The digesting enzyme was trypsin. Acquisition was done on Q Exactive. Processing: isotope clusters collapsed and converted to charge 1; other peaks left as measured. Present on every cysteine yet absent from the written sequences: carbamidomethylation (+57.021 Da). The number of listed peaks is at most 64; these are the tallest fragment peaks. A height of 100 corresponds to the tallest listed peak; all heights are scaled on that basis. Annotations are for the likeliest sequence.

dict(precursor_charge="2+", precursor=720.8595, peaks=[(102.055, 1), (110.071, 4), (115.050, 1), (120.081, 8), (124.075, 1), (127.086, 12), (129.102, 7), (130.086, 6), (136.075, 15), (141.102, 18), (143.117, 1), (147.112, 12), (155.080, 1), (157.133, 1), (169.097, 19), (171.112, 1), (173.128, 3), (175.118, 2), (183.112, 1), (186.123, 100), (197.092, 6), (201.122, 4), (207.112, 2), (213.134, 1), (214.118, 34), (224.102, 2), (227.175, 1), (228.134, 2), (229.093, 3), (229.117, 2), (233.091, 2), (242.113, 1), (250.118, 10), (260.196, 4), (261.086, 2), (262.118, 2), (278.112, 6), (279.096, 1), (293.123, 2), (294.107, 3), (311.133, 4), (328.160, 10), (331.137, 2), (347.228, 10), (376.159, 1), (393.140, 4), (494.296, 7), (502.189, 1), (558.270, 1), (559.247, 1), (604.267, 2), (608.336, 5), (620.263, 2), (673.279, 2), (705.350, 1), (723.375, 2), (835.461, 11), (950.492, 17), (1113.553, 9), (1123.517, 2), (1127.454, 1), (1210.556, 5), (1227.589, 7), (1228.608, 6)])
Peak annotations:
186.123 a2
214.118 b2
950.492 y8
136.075 imm Y
147.112 y1
835.461 y7
347.228 y3
250.118 NY-CO internal
328.160 b3
1113.553 y9
120.081 imm F
1227.589 y10
129.102 y1-H2O
494.296 y4
278.112 NY internal
130.086 y1-NH3
197.092 b2-NH3
608.336 y5
311.133 b3-NH3
260.196 y2
393.140 NYD internal
201.122 SI internal
229.093 NN internal
173.128 SI-CO internal
228.134 LN internal
262.118 NF internal
229.117 DL internal
705.350 y6-NH3
376.159 NNF internal
279.096 YD internal
183.112 SI-H2O internal
Top hit: NVNYDLNNFSIK
Match confidence: high, 99%
Chemical formula: C64H97N17O21; Theoretical neutral mass: 1439.7045 Da; Precursor mass error: -0.0 ppm; Backbone bonds with an ion: 9 of 11; Measured neutral mass: 1439.704 Da; Residues whose order the peaks leave open: N1-V2, L6-N7